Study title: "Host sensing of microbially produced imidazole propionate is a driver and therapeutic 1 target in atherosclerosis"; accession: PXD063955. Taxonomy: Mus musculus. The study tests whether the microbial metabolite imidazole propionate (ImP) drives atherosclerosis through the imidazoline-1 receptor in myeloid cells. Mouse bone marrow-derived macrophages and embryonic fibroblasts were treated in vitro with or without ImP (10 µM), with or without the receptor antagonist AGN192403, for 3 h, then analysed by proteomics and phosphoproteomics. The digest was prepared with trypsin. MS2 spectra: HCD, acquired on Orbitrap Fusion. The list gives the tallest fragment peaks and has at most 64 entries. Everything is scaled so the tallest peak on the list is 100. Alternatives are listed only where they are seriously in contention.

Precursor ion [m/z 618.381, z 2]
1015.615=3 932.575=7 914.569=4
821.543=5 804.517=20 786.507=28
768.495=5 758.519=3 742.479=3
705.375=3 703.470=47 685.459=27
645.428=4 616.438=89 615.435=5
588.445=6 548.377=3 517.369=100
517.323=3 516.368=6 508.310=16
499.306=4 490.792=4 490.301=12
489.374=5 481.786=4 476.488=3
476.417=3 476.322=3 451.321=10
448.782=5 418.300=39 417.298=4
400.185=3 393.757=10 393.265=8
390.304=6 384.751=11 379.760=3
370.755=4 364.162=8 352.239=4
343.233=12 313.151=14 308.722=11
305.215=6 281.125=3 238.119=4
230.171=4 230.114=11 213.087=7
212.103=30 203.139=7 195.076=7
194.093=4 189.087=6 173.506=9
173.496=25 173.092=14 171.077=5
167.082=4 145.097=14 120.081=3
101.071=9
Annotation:
y2 +AL	203.139
b1 +[TMTpro]-L	418.300
b2 +V	517.369
b3 +V	616.438
b4 +S	703.470
b5 +T	804.517
b6 +Q	932.575
b4-H2O	685.459
b5-H2O	786.507
b6-H2O	914.569
b7-H2O	1015.615
a1	390.304
a2	489.374
a3	588.445
int. TA-CO	145.097
int. ST-H2O	171.077
int. TA	173.092
int. ST	189.087
int. TQ-H2O	212.103
int. TQ	230.114
imm(Q)	101.071
whole tag	305.215
Sequence: [TMTpro]-LVVSTQTAL [confident]
Modifications: a TMTpro tag on the N-terminus; Formula: C49[13C]7H99N11[15N]2O17; Share of listed intensity explained: 64%; Backbone bonds with an ion: 7 of 8; Source protein: Albumin (ALB, P02769); Observed mass: 1234.747 Da; Termini: one end was not made by the enzyme